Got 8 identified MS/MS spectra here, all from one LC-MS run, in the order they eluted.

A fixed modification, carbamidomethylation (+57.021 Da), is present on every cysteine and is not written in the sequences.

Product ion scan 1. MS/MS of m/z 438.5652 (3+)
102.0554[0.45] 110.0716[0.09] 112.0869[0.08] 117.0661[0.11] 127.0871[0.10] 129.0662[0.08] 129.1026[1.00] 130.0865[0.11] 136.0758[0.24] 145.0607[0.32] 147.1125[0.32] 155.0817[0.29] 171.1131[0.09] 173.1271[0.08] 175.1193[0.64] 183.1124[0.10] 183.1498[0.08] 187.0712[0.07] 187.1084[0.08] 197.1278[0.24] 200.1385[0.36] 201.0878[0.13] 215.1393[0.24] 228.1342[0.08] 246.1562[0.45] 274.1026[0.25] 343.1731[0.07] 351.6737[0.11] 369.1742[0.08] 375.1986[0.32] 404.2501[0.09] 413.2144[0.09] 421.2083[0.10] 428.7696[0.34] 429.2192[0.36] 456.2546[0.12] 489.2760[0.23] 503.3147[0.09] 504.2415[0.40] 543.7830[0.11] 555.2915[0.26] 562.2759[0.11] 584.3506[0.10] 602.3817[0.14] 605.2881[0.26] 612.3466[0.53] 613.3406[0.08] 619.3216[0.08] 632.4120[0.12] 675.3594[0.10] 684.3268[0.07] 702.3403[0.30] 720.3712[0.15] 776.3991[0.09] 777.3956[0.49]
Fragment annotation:
* 102.0554 = E immonium
* 112.0869 = R-NH3 immonium
* 175.1193 = y(1)
* 200.1385 = a(2)
* 228.1342 = b(2)
* 246.1562 = y(2)
* 351.6737 = y(6)++
* 375.1986 = y(3)
* 504.2415 = y(4)
* 543.7830 = y(9)++
* 584.3506 = a(5)
* 605.2881 = y(5)
* 612.3466 = b(5)
* 684.3268 = y(6)-H2O
* 702.3403 = y(6)
Proposed peptide: NIRVEPTEEAR
Match probability: 0.99
Backbone bonds with an ion: 7 of 10 | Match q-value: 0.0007 | Protein's organism: Frankia alni | Residues whose order the peaks leave open: N1-I2, R3-E5

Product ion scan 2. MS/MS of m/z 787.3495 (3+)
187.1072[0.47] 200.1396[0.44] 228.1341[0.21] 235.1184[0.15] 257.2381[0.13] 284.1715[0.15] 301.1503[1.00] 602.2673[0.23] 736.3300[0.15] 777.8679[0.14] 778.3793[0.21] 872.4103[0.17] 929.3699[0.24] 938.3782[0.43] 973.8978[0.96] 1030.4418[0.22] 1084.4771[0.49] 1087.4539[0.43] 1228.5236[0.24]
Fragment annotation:
* 187.1072 = b(2)
* 200.1396 = int NL-CO
* 228.1341 = int NL
* 284.1715 = y(2)
* 301.1503 = b(3)
* 602.2673 = y(5)
* 736.3300 = y(14)++
* 872.4103 = y(8)
* 929.3699 = y(17)-H2O++
* 938.3782 = y(17)++
* 973.8978 = y(18)++
* 1030.4418 = y(19)++
* 1084.4771 = y(10)
* 1087.4539 = y(20)++
* 1228.5236 = y(12)
Proposed peptide: SVNLAECDDKGSPDGNVSCAHK
Match probability: 0.90
Backbone bonds with an ion: 10 of 21 | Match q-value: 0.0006 | Protein's organism: Frankia alni | Residues whose order the peaks leave open: S1-V2, E6-D8, D9-K10, G11-S12, P13-D14, G15-V17, S18-A20, H21-K22

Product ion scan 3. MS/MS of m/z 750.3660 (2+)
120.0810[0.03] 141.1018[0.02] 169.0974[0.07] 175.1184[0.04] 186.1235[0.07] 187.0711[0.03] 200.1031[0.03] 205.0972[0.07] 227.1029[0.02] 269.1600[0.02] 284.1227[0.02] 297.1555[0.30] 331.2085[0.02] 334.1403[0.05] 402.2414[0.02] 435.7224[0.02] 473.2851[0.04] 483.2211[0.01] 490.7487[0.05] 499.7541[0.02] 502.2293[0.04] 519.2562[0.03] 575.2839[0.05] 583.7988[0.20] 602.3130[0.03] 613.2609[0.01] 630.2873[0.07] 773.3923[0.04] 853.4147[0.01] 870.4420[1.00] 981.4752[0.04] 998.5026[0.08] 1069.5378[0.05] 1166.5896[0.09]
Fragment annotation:
* 120.0810 = F immonium
* 141.1018 = int PA-CO
* 169.0974 = int PA
* 175.1184 = y(1)
* 187.0711 = int GE
* 200.1031 = int AQ
* 205.0972 = b(2)
* 227.1029 = int EP
* 284.1227 = int GEP
* 297.1555 = int PAQ
* 331.2085 = y(3)
* 334.1403 = b(3)
* 402.2414 = y(4)
* 435.7224 = y(9)++
* 473.2851 = y(5)
* 490.7487 = y(10)-H2O++
* 499.7541 = y(10)++
* 502.2293 = b(5)
* 575.2839 = y(12)-NH3++
* 583.7988 = y(12)++
* 613.2609 = b(6)-NH3
* 630.2873 = b(6)
* 773.3923 = y(8)
* 853.4147 = y(9)-NH3
* 870.4420 = y(9)
* 981.4752 = y(10)-NH3
* 998.5026 = y(10)
* 1069.5378 = y(11)
* 1166.5896 = y(12)
Proposed peptide: FGEPAQPGNEAAGVR
Match probability: 0.99
Backbone bonds with an ion: 10 of 14 | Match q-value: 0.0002 | Protein's organism: Frankia alni | Residues whose order the peaks leave open: F1-G2, G8-E10, G13-V14

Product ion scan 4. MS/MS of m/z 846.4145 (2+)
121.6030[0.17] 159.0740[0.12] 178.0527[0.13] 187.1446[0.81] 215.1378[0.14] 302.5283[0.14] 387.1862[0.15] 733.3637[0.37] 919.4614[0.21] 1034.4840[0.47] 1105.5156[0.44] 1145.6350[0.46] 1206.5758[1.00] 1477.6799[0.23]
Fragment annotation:
* 187.1446 = a(2)
* 215.1378 = b(2)
* 387.1862 = b(4)
* 733.3637 = y(7)
* 919.4614 = y(9)
* 1034.4840 = y(10)
* 1105.5156 = y(11)
* 1206.5758 = y(12)
* 1477.6799 = y(15)
Proposed peptide: TLGDVTADSVTAQSGNR
Match probability: 0.90
Backbone bonds with an ion: 7 of 16 | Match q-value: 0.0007 | Protein's organism: Frankia alni | Residues whose order the peaks leave open: T1-L2, G3-D4, S9-V10, T11-R17

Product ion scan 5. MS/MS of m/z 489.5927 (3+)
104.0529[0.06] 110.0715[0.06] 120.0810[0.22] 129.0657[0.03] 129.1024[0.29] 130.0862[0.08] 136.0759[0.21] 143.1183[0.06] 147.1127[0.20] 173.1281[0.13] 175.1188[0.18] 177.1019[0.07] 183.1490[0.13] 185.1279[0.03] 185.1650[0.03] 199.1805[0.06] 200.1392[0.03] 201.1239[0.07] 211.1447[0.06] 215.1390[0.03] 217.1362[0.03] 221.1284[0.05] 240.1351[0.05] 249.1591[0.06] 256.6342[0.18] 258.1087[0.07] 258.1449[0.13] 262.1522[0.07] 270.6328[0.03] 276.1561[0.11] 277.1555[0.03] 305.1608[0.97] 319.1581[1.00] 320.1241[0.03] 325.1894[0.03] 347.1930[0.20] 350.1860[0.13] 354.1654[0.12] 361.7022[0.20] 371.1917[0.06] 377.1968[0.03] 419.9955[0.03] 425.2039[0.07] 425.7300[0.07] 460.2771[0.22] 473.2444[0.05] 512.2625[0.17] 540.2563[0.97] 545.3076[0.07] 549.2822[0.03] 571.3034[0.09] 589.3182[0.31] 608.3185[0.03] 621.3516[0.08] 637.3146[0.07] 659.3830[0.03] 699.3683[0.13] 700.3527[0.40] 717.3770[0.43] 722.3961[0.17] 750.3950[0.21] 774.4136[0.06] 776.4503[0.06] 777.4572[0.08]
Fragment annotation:
* 129.1024 = y(1)-H2O
* 130.0862 = y(1)-NH3
* 136.0759 = Y immonium
* 147.1127 = y(1)
* 183.1490 = int PI-CO
* 185.1279 = int LA
* 211.1447 = int PI
* 258.1087 = int QE
* 258.1449 = y(2)-H2O
* 270.6328 = b(4)++
* 276.1561 = y(2)
* 319.1581 = b(5)++
* 347.1930 = y(3)
* 350.1860 = y(6)-H2O++
* 371.1917 = int IQE
* 377.1968 = b(3)
* 460.2771 = y(4)
* 512.2625 = a(4)
* 540.2563 = b(4)
* 571.3034 = y(5)-H2O
* 589.3182 = y(5)
* 637.3146 = b(5)
* 699.3683 = y(6)-H2O
* 700.3527 = y(6)-NH3
* 717.3770 = y(6)
* 722.3961 = a(6)
* 750.3950 = b(6)
Proposed peptide: YRGYPIQELAEK
Match probability: 0.99
Backbone bonds with an ion: 9 of 11 | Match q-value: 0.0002 | Protein's organism: Frankia alni | Residues whose order the peaks leave open: Y1-G3

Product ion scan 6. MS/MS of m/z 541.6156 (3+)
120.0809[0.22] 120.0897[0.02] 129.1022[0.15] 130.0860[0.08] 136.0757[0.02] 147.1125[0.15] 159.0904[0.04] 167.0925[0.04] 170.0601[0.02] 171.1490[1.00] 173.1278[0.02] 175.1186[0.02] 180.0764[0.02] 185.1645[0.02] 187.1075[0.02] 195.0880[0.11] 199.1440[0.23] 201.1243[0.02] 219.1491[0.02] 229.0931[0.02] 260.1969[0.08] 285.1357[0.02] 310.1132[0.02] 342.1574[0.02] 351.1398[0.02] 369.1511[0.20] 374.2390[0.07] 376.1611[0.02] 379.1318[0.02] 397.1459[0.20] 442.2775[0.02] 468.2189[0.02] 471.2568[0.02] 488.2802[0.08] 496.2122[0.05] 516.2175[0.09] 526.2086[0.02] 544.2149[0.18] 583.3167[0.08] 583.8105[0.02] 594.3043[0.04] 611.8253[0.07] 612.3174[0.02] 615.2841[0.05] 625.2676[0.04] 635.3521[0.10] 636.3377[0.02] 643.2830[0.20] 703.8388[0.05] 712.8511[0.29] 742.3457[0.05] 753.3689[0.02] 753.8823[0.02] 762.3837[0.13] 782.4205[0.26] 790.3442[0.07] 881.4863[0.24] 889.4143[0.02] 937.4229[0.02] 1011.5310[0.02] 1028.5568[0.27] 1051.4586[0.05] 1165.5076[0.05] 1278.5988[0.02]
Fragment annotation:
* 120.0809 = F immonium
* 129.1022 = y(1)-H2O
* 130.0860 = y(1)-NH3
* 147.1125 = y(1)
* 167.0925 = int GH-CO
* 171.1490 = a(2)
* 187.1075 = int VS
* 195.0880 = int GH
* 199.1440 = b(2)
* 229.0931 = int NN
* 260.1969 = y(2)
* 285.1357 = int HF
* 310.1132 = int DGH
* 342.1574 = int GHF
* 374.2390 = y(3)
* 376.1611 = int FNN
* 397.1459 = int SDGH
* 471.2568 = y(4)-NH3
* 488.2802 = y(4)
* 583.3167 = y(9)++
* 611.8253 = y(10)++
* 635.3521 = y(5)
* 703.8388 = y(12)-H2O++
* 712.8511 = y(12)++
* 742.3457 = b(7)
* 762.3837 = y(13)++
* 782.4205 = y(6)
* 881.4863 = y(7)
* 1011.5310 = y(8)-NH3
* 1028.5568 = y(8)
Proposed peptide: VVSDGHFVFFNNLK
Match probability: 0.99
Backbone bonds with an ion: 12 of 13 | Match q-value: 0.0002 | Protein's organism: Frankia alni | Residues whose order the peaks leave open: S3-D4

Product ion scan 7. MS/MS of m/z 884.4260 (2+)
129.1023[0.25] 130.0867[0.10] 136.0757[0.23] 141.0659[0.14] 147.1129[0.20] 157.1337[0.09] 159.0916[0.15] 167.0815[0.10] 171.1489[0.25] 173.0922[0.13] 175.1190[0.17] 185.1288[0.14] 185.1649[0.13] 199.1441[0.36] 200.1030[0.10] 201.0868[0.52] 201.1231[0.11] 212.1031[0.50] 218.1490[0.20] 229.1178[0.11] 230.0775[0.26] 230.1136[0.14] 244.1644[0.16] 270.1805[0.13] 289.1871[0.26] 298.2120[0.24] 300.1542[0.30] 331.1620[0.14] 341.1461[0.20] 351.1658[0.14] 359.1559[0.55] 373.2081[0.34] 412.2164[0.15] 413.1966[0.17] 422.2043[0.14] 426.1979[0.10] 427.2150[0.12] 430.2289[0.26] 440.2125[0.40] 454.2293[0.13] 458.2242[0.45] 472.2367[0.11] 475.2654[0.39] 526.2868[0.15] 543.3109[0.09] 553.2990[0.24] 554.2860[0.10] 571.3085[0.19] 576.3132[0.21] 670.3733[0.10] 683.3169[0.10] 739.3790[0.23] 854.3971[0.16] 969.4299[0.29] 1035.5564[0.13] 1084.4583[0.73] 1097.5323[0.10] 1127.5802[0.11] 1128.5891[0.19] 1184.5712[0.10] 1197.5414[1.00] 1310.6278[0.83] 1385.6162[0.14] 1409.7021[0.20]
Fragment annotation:
* 129.1023 = y(1)-H2O
* 130.0867 = y(1)-NH3
* 136.0757 = Y immonium
* 141.0659 = b(2)-H2O
* 147.1129 = y(1)
* 159.0916 = W immonium
* 173.0922 = int TA
* 201.0868 = int AE
* 201.1231 = y(2)-NH3
* 212.1031 = b(3)-H2O
* 218.1490 = y(2)
* 229.1178 = int EV
* 230.1136 = b(3)
* 289.1871 = y(3)
* 300.1542 = int AEV
* 331.1620 = a(4)
* 341.1461 = b(4)-H2O
* 359.1559 = b(4)
* 430.2289 = a(5)
* 440.2125 = b(5)-H2O
* 458.2242 = b(5)
* 475.2654 = y(4)
* 543.3109 = a(6)
* 553.2990 = b(6)-H2O
* 571.3085 = b(6)
* 576.3132 = y(5)
* 739.3790 = y(6)
* 854.3971 = y(7)
* 969.4299 = y(8)
* 1084.4583 = y(9)
* 1197.5414 = y(10)
* 1310.6278 = y(11)
* 1409.7021 = y(12)
Proposed peptide: GTAEVILDDDYTWAAK
Match probability: 0.99
Backbone bonds with an ion: 13 of 15 | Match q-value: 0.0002 | Protein's organism: Frankia alni | Residues whose order the peaks leave open: G1-A3

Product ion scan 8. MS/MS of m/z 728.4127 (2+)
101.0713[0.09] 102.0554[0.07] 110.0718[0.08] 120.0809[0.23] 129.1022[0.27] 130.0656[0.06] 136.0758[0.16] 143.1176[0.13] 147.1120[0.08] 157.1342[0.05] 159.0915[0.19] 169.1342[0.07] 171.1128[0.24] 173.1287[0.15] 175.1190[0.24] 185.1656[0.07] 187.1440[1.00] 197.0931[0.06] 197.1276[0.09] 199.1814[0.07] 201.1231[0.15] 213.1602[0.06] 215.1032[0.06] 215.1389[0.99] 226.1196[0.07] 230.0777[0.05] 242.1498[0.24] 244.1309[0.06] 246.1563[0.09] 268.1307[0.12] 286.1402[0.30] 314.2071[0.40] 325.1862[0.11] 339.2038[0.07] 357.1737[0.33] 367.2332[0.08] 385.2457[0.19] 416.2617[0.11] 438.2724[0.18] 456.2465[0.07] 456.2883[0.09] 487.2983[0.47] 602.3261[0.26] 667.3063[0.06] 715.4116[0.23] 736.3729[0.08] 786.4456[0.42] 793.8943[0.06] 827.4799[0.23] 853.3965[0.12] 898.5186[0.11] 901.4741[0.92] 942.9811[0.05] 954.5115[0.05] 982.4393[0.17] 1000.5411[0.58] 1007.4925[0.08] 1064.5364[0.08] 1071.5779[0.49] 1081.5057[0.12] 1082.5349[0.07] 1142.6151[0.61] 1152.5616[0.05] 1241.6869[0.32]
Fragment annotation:
* 143.1176 = int VA-CO
* 171.1128 = int VA
* 175.1190 = y(1)
* 185.1656 = int IV-CO
* 187.1440 = a(2)
* 197.1276 = b(2)-H2O
* 213.1602 = int IV
* 215.1032 = int VD
* 215.1389 = b(2)
* 242.1498 = int VAA
* 246.1563 = y(2)
* 286.1402 = int AVD
* 314.2071 = b(3)
* 367.2332 = b(4)-H2O
* 385.2457 = b(4)
* 416.2617 = y(4)
* 438.2724 = b(5)-H2O
* 487.2983 = y(5)
* 602.3261 = y(6)
* 715.4116 = y(7)
* 786.4456 = y(8)
* 901.4741 = y(9)
* 1000.5411 = y(10)
* 1071.5779 = y(11)
* 1142.6151 = y(12)
* 1241.6869 = y(13)
Proposed peptide: TIVAAVDAIDAGIAR
Match probability: 0.99
Backbone bonds with an ion: 12 of 14 | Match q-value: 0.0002 | Protein's organism: Frankia alni | Residues whose order the peaks leave open: T1-I2, G12-I13

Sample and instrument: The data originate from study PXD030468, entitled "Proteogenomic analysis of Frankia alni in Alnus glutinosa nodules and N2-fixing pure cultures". The biological material was derived from Frankia alni. The peptides result from digestion with trypsin. Instrument for these spectra: Q Exactive HF.